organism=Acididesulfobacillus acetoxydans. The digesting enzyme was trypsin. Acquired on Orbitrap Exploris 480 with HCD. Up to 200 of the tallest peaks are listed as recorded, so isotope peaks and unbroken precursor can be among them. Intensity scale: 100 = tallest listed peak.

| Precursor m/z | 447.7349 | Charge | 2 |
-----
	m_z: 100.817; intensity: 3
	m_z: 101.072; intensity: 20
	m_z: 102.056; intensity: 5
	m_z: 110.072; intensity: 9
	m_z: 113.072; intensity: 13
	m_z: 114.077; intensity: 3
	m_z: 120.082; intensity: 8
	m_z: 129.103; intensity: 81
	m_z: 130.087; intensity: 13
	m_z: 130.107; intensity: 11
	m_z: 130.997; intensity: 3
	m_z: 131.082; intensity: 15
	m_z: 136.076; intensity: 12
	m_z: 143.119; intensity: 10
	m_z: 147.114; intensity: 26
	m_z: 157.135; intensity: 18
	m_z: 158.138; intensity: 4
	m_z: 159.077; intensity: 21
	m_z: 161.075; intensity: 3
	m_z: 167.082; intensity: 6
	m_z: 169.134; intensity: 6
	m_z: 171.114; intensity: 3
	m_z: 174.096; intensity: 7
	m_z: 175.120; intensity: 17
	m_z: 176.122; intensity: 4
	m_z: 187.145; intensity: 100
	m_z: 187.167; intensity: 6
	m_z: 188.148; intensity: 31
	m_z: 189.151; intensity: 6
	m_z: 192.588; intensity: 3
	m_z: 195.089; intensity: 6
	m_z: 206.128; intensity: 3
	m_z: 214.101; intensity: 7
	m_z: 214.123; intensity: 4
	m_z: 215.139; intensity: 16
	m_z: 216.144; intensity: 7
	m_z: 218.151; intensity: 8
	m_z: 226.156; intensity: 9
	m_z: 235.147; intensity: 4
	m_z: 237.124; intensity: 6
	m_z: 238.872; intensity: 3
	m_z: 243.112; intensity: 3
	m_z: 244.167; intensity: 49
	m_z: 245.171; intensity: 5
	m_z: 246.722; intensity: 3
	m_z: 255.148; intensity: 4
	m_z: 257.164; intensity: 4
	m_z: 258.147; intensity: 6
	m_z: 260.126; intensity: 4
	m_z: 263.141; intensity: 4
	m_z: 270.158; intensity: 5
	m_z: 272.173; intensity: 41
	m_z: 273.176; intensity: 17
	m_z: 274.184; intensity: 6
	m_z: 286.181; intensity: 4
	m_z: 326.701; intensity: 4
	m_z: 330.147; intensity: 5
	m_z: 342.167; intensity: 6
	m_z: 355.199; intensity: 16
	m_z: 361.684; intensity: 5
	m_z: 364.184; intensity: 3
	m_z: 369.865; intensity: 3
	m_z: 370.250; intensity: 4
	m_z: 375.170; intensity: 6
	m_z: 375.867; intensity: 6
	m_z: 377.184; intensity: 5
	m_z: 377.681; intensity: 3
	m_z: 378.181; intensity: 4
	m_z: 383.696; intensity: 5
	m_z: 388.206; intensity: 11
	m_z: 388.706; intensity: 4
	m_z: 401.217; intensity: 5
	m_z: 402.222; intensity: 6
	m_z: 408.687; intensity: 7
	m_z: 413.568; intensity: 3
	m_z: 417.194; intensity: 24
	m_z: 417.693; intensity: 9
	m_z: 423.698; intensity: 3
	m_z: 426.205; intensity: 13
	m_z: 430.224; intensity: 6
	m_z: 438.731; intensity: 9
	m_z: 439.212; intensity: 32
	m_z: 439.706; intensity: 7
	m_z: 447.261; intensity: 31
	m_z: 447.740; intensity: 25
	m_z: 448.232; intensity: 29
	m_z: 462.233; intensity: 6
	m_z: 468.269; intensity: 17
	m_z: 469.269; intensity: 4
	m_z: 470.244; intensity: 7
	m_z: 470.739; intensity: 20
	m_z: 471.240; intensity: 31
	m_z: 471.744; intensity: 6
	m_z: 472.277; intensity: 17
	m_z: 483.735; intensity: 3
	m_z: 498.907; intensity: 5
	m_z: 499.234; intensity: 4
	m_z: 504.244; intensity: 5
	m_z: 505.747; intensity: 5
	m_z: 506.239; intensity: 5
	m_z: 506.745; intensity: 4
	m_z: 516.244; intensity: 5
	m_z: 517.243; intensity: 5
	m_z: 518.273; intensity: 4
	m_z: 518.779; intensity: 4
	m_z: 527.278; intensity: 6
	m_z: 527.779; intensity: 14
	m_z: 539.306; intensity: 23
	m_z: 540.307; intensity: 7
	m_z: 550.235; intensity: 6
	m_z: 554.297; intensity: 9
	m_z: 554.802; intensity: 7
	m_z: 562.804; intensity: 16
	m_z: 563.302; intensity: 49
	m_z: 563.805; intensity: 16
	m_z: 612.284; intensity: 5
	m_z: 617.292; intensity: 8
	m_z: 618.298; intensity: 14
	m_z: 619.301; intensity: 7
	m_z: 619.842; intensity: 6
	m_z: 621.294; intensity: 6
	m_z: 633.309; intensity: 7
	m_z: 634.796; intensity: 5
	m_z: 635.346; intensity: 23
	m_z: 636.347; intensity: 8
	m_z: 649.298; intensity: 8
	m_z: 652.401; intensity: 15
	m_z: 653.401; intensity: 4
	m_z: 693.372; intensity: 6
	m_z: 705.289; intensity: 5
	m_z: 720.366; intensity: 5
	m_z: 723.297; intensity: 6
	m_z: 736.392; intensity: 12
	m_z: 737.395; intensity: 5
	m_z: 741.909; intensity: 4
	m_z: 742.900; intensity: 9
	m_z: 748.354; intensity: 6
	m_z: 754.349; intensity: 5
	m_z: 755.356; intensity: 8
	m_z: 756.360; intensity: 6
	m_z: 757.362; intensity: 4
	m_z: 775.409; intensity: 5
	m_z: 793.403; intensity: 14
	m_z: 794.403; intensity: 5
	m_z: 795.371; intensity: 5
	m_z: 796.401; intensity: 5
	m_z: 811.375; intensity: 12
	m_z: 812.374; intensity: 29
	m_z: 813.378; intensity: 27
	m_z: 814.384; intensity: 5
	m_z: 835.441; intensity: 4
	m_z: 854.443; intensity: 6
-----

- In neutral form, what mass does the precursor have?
  Take the m/z, subtract 1.00728, multiply what remains by 2, and you get 893.455 Da.

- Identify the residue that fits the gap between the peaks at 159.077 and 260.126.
  A residue mass of 101.048, that of threonine (T), matches the observed gap of 101.049.

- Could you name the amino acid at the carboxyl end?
  Residue: lysine (K).

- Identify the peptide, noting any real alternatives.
  TGTYVEPK, probability 0.99

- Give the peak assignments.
  y1 147.114
y2 244.167
y4 472.277
y5 635.346
y6 736.392
y7 793.403
b2 159.077
b3 260.126
b7 748.354
y1-18 129.103
y1-17 130.087
y2-18 226.156
y3-18 355.199
y7-18 775.409
y7-18^2+ 388.206
b5-18 504.244
a2 131.082
a7 720.366
prec-18^2+ 438.731
imm E 102.056
imm Y 136.076
y1-18 isotope 130.107
y2 isotope 245.171
y7-18^2+ isotope 388.706
y5 isotope 636.347
y6 isotope 737.395
y7 isotope 794.403
Probable co-eluting peptide: TLALKGHTDEPR (3+, m/z 446.58): y1 175.120, b2 215.139, y2 272.173, y3 401.217, y4 516.244, y5 617.292, y6 754.349, y7 811.375